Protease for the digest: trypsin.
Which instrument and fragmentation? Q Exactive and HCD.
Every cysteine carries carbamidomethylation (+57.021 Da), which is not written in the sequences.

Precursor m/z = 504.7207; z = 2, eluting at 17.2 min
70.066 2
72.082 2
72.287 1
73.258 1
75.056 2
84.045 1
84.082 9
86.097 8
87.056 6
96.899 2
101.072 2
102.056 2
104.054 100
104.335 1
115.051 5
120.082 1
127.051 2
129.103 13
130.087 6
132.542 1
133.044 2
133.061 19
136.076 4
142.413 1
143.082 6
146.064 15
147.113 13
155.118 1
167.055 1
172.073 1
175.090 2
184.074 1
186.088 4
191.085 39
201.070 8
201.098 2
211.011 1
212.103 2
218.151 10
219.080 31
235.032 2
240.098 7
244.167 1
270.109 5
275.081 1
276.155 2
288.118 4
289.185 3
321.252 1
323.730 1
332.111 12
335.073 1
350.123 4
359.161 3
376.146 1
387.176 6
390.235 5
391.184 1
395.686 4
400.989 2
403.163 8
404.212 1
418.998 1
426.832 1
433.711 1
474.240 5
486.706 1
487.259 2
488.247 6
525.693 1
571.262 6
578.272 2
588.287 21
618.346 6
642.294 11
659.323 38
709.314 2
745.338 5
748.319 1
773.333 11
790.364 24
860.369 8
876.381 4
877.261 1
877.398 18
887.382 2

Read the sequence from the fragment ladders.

The precursor at m/z 504.7207, charge 2+, has a neutral mass of 1007.427 Da.

y ladder, starting at 19.018 for water plus a proton, read from the C-terminus:
y1 133.061: +114.043 = N
y(n) 474.240: +341.179 = a gap (residues unknown)
y(n) 588.287: +114.047 = N
y(n) 659.323: +71.036 = A
y(n) 790.364: +131.041 = M
y(n) 877.398: +87.034 = S
Remainder from the last y ion to MH+: 131.04 = M

b ladder from the N-terminus, baseline proton = 1.007:
b2 219.080: +218.073 = a gap that fits A + M(+15.99), or M + S (order open)
b3 350.123: +131.043 = M
b(n) 748.319: +398.196 = a gap (residues unknown)
b(n) 876.381: +128.062 = Q
Spacing between the final b ion and MH+ minus water: 114.04 = N

The complement of y 474.240 lies 213.12 from b 748.319: a gap that fits G + R, or N + V (order open)

These singly charged ions give only part of the sequence: MSMAN{213.12}QN.

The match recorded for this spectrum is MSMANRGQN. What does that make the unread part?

- RG: calculated 213.123, observed 213.12
Calculated mass 1007.428 Da; observed 1007.427 Da.

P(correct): 0.99
Matched peaks: 133.06 y1, 474.24 y4, 588.29 y5, 659.32 y6, 790.36 y7, 395.69 y7++, 877.40 y8, 219.08 b2, 350.12 b3, 748.32 b7, 876.38 b8, 115.05 y1-H2O, 571.26 y5-NH3, 642.29 y6-NH3, 773.33 y7-NH3, 387.18 y7-NH3++, 860.37 y8-NH3, 201.07 b2-H2O, 332.11 b3-H2O, 191.09 a2, 186.09 int AN, 84.05 imm Q-NH3, 87.06 imm N, 101.07 imm Q, 104.05 imm M